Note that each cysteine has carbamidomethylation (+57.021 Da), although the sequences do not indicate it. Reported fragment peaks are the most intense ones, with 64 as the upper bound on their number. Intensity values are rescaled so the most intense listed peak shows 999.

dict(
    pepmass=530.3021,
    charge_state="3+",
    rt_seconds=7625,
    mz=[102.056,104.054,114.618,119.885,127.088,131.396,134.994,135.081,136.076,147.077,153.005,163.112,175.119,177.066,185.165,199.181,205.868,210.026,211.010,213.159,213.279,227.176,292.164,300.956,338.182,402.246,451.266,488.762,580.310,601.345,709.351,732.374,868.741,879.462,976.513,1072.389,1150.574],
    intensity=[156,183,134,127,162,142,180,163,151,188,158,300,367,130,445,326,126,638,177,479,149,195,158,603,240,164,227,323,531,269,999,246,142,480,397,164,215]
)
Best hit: VLLLSSPGLEELYR
Estimated probability: 99%
Modified residues: none
Chemical formula: C73H121N17O22
Theoretical neutral mass: 1587.8872 Da
Error: -1.7 ppm
Cleavages seen: 9 of 13
Precursor neutral mass: 1587.884 Da
Residues whose order the peaks leave open: V1-L2, G8-L9
Interpreted peaks:
mz,ion
102.06,immonium E
136.08,immonium Y
175.12,y(1)
185.17,a(2)
199.18,int LL-CO
213.16,b(2)
227.18,int LL
338.18,y(2)
451.27,y(3)
488.76,y(8) 2+
580.31,y(4)
709.35,y(5)
879.46,y(7)
976.51,y(8)
1150.57,y(10)

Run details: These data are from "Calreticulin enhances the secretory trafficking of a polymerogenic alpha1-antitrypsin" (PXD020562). Material from Homo sapiens was analysed. Proteins were cut into peptides with trypsin. MS2 fragmentation method: HCD.